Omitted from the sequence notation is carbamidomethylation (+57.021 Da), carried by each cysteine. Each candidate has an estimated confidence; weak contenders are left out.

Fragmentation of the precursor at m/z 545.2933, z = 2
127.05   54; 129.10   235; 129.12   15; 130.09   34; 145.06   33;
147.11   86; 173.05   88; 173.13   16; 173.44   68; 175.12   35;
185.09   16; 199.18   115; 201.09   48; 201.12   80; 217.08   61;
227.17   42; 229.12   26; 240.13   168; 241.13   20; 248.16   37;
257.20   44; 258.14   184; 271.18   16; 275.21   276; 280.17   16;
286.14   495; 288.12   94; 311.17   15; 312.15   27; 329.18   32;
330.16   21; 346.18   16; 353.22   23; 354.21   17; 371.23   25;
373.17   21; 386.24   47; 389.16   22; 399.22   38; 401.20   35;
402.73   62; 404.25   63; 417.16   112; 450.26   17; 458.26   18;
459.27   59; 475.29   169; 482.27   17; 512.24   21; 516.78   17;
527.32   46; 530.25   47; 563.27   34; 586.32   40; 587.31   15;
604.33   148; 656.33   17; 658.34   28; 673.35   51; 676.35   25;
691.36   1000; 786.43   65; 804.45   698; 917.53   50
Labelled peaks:
147.11 y1
275.21 y2
404.25 y3
475.29 y4
604.33 y5
691.36 y6
346.18 y6++
804.45 y7
402.73 y7++
917.53 y8
459.27 y8++
516.78 y9++
173.05 b2
286.14 b3
399.22 b4
129.10 y1-H2O
130.09 y1-NH3
257.20 y2-H2O
386.24 y3-H2O
458.26 y4-NH3
586.32 y5-H2O
587.31 y5-NH3
673.35 y6-H2O
786.43 y7-H2O
450.26 y8-H2O++
145.06 a2
258.14 a3
173.13 int. LS-CO
199.18 int. IL-CO
201.09 int. EA
201.12 int. LS
217.08 int. SE
227.17 int. IL
229.12 int. DI
288.12 int. SEA
311.17 int. AEK-H2O
329.18 int. AEK
401.20 int. LSEA
417.16 int. SEAE
Proposed sequence: GDILSEAEKK, 0.99
Molecular formula: C46H80N12O18
Bond coverage: 9 of 9
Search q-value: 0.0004
Organism: Fusobacterium nucleatum

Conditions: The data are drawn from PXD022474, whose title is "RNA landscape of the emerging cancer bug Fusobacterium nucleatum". The sample was sourced from Fusobacterium nucleatum subsp. nucleatum ATCC 23726. Sample details: strain: ATCC 23726. Enzyme: trypsin. Mass spectrometer: Orbitrap Fusion. Fragmentation method: HCD.